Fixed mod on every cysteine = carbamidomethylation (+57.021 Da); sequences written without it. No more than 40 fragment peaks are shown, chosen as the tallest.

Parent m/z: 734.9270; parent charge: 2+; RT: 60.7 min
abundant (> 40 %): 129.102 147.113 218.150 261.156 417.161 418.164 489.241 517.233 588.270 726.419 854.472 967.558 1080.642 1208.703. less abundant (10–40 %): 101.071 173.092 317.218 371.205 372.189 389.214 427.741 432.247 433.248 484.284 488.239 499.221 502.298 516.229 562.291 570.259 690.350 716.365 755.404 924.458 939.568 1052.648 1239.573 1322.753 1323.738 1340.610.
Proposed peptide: RIGEEGIVLLQNK (confidence 99%)
Mods: none
Formula: C64H113N19O20
Calculated mass: 1467.8409 Da
Precursor error: -1.0 ppm
Share of listed intensity explained: 51%
Backbone bonds with an ion: 6 of 12
Neutral mass: 1467.839 Da
Marked peaks: 147.11 is y1 | 261.16 is y2 | 389.21 is y3 | 502.30 is y4 | 755.40 is b7 | 854.47 is b8 | 427.74 is b8^2 | 967.56 is b9 | 484.28 is b9^2 | 1080.64 is b10 | 1208.70 is b11 | 1322.75 is b12 | 129.10 is y1-H2O | 371.21 is y3-H2O | 372.19 is y3-NH3 | 939.57 is a9 | 1052.65 is a10 | 726.42 is parent-NH3^2 | 101.07 is Q immonium

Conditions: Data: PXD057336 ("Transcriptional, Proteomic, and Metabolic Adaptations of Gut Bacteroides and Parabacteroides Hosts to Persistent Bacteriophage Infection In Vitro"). The protein sample was treated with trypsin for digestion. The measurements used Orbitrap Exploris 480 as the mass spectrometer and HCD for fragmentation.